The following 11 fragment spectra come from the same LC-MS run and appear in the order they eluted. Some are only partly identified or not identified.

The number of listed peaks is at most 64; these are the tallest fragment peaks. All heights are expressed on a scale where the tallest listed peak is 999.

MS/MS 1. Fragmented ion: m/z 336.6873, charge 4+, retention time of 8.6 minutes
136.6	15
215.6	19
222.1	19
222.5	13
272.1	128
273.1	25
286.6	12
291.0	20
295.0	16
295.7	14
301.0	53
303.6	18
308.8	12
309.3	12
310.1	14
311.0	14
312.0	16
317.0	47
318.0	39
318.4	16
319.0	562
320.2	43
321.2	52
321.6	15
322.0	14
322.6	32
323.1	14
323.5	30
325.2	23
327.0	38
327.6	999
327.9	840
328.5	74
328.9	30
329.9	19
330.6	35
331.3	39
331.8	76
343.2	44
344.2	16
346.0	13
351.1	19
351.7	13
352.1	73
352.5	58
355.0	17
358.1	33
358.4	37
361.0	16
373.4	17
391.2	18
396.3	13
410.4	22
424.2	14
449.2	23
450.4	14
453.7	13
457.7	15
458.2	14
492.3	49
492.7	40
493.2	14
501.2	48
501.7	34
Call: KPTSTKPSSSAPR
Estimated probability: 90%
Peaks accounted for:
- y2 +PR, 272.1
- y3 +A, 343.2

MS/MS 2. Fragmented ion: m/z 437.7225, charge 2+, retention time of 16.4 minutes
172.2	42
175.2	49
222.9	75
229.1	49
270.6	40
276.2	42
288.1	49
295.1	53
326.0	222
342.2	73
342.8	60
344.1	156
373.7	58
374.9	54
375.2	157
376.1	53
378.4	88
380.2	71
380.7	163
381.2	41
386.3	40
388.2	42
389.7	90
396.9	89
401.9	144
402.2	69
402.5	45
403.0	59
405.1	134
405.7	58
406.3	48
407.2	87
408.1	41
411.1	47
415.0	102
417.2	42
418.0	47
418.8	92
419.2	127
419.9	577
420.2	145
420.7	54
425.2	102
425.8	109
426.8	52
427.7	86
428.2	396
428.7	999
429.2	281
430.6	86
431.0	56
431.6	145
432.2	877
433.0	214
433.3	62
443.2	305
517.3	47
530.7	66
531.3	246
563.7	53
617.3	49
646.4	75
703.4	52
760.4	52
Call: GGGGDVGSLR
Estimated probability: 99%
Peaks accounted for:
- y1 +R, 175.2
- y2 +L, 288.1
- y3 +S, 375.2
- y4 +G, 432.2
- y5 +V, 531.3
- y6 +D, 646.4
- y7 +G, 703.4
- y8 +G, 760.4
- y8++, 380.7
- b3 +GGG, 172.2
- b4 +G, 229.1
- b5 +D, 344.1
- b6 +V, 443.2
- b5-H2O, 326.0
- b6-H2O, 425.2
- parent-H2O++, 428.7
- y3 13C, 376.1

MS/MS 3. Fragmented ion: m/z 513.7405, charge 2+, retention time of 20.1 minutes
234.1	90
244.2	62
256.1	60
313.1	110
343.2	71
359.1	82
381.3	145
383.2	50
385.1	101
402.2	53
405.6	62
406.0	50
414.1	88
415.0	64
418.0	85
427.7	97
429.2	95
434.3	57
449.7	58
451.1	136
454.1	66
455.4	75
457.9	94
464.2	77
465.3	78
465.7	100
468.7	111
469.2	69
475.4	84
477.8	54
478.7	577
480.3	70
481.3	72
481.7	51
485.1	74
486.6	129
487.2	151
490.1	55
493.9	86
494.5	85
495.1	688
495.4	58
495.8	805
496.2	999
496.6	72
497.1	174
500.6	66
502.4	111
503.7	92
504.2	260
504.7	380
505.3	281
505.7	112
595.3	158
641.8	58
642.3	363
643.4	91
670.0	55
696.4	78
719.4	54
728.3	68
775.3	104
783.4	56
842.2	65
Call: ENSTVDFSK
Estimated probability: 90%
Peaks accounted for:
- y2 +SK, 234.1
- y3 +F, 381.3
- y4 +D, 496.2
- y5 +V, 595.3
- y6 +T, 696.4
- y7 +S, 783.4
- b2 +EN, 244.2
- b3-H2O, 313.1
- b4-H2O, 414.1
- b7-H2O, 775.3
- parent-H2O++, 504.7

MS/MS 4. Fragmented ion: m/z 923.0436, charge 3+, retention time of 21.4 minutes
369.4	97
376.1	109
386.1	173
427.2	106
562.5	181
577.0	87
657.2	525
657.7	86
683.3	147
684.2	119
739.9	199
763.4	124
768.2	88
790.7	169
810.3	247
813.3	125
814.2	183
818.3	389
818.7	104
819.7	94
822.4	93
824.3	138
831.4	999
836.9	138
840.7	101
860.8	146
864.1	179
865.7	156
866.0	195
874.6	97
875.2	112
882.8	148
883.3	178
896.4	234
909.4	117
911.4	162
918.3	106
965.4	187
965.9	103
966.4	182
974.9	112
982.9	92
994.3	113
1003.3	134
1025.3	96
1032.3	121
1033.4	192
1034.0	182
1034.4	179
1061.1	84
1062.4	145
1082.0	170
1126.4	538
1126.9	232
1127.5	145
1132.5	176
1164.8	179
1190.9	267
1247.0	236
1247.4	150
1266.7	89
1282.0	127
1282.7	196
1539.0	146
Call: EEQEGETEAEGKEDEQEGETEAEGK
Estimated probability: 90%
Peaks accounted for:
- y7, 763.4
- y15++, 818.3
- y16++ +E, 883.3
- y17++ +A, 918.3
- y18++ +E, 982.9
- y19++ +T, 1033.4
- y21++ +GE, 1126.4
- y22++ +E, 1190.9
- b9, 1003.3
- b10 +E, 1132.5
- b23++, 1282.7
- y4-H2O, 386.1
- b17-H2O++, 965.4
- y23-H2O+++ or y23-NH3+++, 831.4

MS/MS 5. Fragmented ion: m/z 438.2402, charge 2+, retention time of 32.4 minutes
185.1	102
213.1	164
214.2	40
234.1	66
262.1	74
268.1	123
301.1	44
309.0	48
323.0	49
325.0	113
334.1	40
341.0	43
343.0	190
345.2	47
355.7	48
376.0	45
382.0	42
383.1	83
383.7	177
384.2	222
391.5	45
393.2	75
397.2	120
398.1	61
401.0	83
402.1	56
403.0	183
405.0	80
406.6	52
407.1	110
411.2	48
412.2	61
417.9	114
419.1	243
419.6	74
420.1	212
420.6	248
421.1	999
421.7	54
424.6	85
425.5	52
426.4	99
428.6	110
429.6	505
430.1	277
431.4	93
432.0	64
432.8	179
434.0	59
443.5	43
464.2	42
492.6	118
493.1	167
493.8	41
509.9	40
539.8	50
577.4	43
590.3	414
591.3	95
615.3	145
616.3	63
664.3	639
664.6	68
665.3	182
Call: VSVPNFGR
Estimated probability: 90%
Peaks accounted for:
- y4, 493.1
- y5 +P, 590.3
- b4, 383.1
- b3-H2O, 268.1
- parent-H2O++, 429.6
- y5 13C, 591.3

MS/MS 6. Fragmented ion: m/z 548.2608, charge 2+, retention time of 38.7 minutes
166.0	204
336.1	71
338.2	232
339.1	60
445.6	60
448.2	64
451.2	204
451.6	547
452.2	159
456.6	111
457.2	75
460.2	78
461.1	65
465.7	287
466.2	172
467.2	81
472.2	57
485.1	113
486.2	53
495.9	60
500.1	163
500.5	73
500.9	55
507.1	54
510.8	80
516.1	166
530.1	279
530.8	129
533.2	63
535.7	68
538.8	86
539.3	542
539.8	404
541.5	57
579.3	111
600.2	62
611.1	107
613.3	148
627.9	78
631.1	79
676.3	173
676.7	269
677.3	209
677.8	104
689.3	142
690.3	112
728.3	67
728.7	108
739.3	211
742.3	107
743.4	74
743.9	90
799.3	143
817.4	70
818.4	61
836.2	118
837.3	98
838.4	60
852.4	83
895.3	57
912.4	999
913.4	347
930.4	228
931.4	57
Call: ENLKDC[Carbamidomethyl]GLF
Estimated probability: 99%
Peaks accounted for:
- y1 +F, 166.0
- y3 +GL, 336.1
- y5 +DC[Carbamidomethyl], 611.1
- y6 +K, 739.3
- y7 +L, 852.4
- b4, 485.1
- b5 +D, 600.2
- b7 +C[Carbamidomethyl]G, 817.4
- b8 +L, 930.4
- b6-H2O, 742.3
- b7-H2O, 799.3
- b8-H2O, 912.4
- parent-H2O++, 539.3
- b8-H2O 13C, 913.4
- b8 13C, 931.4

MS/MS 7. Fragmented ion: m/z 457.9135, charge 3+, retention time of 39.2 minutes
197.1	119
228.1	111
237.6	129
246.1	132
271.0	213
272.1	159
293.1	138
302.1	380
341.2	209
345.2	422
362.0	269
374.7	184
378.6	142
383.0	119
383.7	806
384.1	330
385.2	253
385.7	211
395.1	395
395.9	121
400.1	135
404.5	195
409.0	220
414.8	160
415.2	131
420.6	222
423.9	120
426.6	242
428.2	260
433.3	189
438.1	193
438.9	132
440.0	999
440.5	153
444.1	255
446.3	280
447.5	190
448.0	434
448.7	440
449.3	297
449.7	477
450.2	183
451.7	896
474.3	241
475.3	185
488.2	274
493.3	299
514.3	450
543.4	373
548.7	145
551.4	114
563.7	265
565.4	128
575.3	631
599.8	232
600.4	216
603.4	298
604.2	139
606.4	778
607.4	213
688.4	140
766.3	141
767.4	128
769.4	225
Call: HELLIYEEVAR
Estimated probability: 99%
Peaks accounted for:
- y2 +AR, 246.1
- y3 +V, 345.2
- y4 +E, 474.3
- y5 +E, 603.4
- y5++, 302.1
- y6 +Y, 766.3
- y6++, 383.7
- y7++ +I, 440.0
- b4, 493.3
- b5 +I, 606.4
- b6 +Y, 769.4
- b7++ +E, 449.7
- b8++ +E, 514.3
- b9++ +V, 563.7
- y5 13C, 604.2
- b5 13C, 607.4

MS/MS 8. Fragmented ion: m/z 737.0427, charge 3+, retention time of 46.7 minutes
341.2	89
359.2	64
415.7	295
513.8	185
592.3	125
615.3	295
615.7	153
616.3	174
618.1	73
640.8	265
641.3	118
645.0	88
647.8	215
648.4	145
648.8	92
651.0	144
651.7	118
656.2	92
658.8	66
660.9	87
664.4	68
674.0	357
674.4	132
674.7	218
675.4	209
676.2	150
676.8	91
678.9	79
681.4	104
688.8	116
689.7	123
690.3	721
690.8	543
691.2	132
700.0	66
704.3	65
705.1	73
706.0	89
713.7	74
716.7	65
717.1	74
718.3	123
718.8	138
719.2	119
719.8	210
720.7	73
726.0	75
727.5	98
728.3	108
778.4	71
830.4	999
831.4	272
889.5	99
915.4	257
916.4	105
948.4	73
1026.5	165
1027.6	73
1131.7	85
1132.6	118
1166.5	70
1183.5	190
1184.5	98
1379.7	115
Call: VPPFNSSGEPGNPVPLVAESSK
Estimated probability: 60%
Peaks accounted for:
- y8, 830.4
- y8++, 415.7
- y10 +PV, 1026.5
- y10++, 513.8
- y13++ +PGN, 647.8
- b9, 915.4
- b12 +PGN, 1183.5
- b12++, 592.3
- b13++ +P, 640.8
- b14 +V, 1379.7
- b14++, 690.3
- b12-NH3, 1166.5
- b14-H2O++, 681.4
- y8 13C, 831.4
- b9 13C, 916.4
- y10 13C, 1027.6
- b12 13C, 1184.5

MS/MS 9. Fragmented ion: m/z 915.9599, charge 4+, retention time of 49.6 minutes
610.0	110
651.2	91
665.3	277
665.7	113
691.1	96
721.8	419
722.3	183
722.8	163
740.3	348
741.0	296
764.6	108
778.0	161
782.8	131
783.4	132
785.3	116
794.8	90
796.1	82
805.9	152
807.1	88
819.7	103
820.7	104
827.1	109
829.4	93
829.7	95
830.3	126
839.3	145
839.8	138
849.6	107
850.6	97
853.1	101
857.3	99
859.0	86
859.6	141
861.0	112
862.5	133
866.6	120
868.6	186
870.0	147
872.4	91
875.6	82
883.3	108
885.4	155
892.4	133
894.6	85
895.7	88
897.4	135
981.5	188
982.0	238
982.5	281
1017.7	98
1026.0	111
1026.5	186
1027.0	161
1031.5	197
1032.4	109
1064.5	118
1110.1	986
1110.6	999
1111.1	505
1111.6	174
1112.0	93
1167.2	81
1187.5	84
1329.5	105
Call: EEEEEKEPEAELPAPPQVSVEVALPPPVEHEVK
Estimated probability: 60%
Peaks accounted for:
- y6, 740.3
- y9 +PPP, 1031.5
- y19++, 1026.0
- y21++ +PA, 1110.6
- b11, 1329.5
- b11++, 665.3
- b12++ +L, 721.8
- b14++ +PA, 805.9
- b7-H2O, 885.4
- y9 13C, 1032.4

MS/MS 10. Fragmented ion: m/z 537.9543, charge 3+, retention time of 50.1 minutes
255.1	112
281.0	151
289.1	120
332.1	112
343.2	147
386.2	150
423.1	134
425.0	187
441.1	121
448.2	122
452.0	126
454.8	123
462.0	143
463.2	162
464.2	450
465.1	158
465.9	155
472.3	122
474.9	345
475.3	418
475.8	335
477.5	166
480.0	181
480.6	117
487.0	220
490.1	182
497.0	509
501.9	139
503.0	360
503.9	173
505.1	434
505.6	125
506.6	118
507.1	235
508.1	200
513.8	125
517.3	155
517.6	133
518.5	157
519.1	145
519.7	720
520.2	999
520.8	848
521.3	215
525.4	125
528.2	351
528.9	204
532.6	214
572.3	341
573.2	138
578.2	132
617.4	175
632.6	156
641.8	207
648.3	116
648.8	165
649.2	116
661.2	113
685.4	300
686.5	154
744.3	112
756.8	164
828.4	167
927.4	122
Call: VAVGSDADLVIWNPR
Estimated probability: 90%
Peaks accounted for:
- y3 +NPR, 386.2
- y4 +W, 572.3
- y5 +I, 685.4
- y8++ +DLV, 507.1
- y14++, 756.8
- b9, 828.4
- b10 +V, 927.4
- b10++, 464.2
- b11++ +I, 520.8
- y4 13C, 573.2
- y5 13C, 686.5

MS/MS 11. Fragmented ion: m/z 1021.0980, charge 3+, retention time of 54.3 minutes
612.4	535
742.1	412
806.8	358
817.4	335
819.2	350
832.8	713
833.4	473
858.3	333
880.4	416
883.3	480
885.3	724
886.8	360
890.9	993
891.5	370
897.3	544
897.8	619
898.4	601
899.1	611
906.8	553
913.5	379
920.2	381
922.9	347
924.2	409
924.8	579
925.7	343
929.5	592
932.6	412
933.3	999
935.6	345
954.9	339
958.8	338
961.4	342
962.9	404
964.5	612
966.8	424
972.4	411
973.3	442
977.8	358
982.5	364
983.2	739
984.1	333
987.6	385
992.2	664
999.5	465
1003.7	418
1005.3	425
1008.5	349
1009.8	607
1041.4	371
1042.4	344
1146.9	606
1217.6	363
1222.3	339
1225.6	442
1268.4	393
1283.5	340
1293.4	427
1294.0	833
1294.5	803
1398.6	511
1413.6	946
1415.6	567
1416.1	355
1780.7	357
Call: TSESSEEFLEEEPEQGVIDFEDESGDK
Estimated probability: 60%
Peaks accounted for:
- y9, 1041.4
- y15++, 832.8
- y16++ +E, 897.8
- b11, 1268.4
- b17++, 954.9

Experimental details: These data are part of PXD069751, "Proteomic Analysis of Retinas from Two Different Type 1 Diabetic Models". Organism(s): Mus musculus. The protease used was trypsin. Mass spectrometer: Orbitrap Eclipse. Fragmentation method: CID. Expect fragment mass errors of up to 0.5 m/z.